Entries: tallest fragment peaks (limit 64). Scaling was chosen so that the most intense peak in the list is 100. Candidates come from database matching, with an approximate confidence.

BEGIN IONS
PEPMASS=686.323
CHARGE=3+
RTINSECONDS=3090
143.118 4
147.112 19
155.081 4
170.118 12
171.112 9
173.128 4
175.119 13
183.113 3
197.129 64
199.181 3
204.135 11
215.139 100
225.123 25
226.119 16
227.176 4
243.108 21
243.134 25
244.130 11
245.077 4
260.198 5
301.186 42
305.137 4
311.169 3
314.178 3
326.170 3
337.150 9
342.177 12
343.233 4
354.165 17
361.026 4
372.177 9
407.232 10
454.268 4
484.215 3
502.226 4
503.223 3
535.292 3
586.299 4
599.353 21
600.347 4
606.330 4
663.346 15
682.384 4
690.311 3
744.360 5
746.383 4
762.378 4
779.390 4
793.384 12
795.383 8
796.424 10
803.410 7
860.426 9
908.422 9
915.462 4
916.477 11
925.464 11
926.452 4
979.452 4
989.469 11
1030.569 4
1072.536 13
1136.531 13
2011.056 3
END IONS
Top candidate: EIELEDKFENM[Oxidation]GAQM[Oxidation]LK
Match confidence: 0.99
Modifications: oxidation on M11 and oxidation on M15
Elemental formula: C87H141N21O32S2
Matched intensity: 40%
Bonds covered: 8 of 16
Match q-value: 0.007
Peak assignments: 147.112: y1, 215.139: a2, 225.123: b2-H2O, 243.134: b2, 260.198: y2, 343.233: y3-CH4SO, 354.165: b3-H2O, 372.177: b3, 407.232: y3, 535.292: y4, 599.353: y6-CH4SO, 606.330: y5, 663.346: y6, 746.383: y7-CH4SO, 860.426: y8-CH4SO, 989.469: y9-CH4SO

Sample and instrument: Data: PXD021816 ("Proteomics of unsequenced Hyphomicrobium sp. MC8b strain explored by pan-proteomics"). The sample is from Hyphomicrobium sp. MC8b. Experimental condition: strain: MC8b; material: cells; medium: mineral minimal medium; time: exponential phase; genome: PRJEB40967. The peptides come from proteins digested with trypsin. Mass spectrometer used: Q Exactive HF.